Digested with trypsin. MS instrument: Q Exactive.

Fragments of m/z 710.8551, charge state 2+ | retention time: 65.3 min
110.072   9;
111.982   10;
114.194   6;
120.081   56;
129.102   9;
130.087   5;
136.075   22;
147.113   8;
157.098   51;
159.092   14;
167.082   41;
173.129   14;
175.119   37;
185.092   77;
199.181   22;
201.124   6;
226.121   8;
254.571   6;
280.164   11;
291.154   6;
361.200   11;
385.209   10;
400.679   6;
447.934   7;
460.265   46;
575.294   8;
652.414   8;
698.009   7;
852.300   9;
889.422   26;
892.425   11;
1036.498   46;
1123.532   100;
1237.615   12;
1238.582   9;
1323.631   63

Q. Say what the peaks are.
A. imm(F) = 120.081 | a2 = 157.098 | imm(W) = 159.092 | b2-H2O = 167.082 | internal SI-CO = 173.129 | y1 = 175.119 | b2 = 185.092 | internal SI = 201.124 | b3-H2O = 280.164 | y2 = 361.200 | b4 = 385.209 | y3 = 460.265 | y4 = 575.294 | y6 = 889.422 | y7 = 1036.498 | y8 = 1123.532 | y10 = 1323.631

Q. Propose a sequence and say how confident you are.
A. PSISFWQDVWR
Certainty: 0.99

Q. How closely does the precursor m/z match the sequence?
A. Calculated m/z 710.8540 implies an error of +1.5 ppm.

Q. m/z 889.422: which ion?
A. For m/z 889.422, the assignment is y6: the last 6 residues (WQDVWR), charge 1+.